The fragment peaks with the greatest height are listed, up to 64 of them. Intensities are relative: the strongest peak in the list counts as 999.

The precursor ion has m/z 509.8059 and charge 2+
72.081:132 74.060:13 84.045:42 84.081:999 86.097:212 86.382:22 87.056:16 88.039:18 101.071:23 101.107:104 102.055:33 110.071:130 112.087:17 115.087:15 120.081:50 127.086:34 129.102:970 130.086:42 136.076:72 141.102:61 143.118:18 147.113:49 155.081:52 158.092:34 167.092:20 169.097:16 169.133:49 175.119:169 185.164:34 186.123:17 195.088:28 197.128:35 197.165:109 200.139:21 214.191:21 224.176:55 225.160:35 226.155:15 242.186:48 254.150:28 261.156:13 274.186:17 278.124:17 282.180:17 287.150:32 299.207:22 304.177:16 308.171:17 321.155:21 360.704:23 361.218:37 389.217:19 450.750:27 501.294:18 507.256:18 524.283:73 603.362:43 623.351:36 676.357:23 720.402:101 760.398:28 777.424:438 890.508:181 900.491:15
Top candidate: KLGPVYSVR [near certain]
Modifications: none | Precursor mass error: +0.1 ppm | Cleavages seen: 8 of 8 | Order taken from the database: none
Peak identities: {"84.081": "imm(K-NH3)", "777.424": "y7", "86.097": "imm(L/I)", "890.508": "y8", "175.119": "y1", "72.081": "imm(V)", "101.107": "a1", "720.402": "y6", "524.283": "y4", "136.076": "imm(Y)", "224.176": "b2-H2O", "242.186": "b2", "361.218": "y3", "623.351": "y5", "225.160": "b2-NH3", "158.092": "y1-NH3", "760.398": "y7-NH3", "254.150": "int GPV", "360.704": "y6^2", "299.207": "b3", "214.191": "a2", "389.217": "y7^2", "507.256": "y4-NH3", "501.294": "p-NH3^2", "274.186": "y2", "282.180": "b3-NH3", "112.087": "imm(R-NH3)"}

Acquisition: The sample was prepared from Escherichia coli. Peptides were generated by digestion with trypsin. Spectra were recorded on Q Exactive using HCD fragmentation.